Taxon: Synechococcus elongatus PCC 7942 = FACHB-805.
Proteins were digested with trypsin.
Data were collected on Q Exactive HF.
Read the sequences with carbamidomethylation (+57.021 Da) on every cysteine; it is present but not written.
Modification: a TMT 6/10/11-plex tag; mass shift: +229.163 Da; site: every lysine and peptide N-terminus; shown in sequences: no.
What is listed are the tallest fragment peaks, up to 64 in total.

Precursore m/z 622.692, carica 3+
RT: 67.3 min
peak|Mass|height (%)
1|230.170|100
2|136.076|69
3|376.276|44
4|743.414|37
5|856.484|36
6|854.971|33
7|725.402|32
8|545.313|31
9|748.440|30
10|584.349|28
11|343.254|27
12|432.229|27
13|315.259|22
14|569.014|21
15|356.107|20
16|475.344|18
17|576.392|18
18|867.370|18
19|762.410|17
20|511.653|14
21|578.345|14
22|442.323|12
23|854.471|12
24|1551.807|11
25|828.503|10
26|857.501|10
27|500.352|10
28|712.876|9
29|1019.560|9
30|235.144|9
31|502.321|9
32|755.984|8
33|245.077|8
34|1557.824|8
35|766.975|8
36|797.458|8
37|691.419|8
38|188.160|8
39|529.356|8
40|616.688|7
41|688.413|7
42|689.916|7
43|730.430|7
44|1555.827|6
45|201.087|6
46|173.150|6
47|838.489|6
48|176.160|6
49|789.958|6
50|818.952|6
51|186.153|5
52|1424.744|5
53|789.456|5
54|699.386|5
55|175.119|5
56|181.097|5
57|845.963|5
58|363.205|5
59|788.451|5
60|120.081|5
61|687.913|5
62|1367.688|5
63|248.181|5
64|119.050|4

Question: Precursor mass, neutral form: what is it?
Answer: 1865.054 Da [(m/z − 1.00728) × 3].

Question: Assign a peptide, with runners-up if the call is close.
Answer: SDLPTIYVGDTVK
Confidence: 0.99
Could also be: n/a

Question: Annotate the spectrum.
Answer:
y1+ 376.28
y2+ 475.34
y3+ 576.39
y4+ 691.42
y5+ 748.44
b2+ 432.23
b3+ 545.31
b5+ 743.41
b7+ 1019.56
y5-H2O+ 730.43
b5-H2O+ 725.40
b6-H2O+ 838.49
prec-H2O+++ 616.69
immonium Y 136.08
cleaved tag 230.17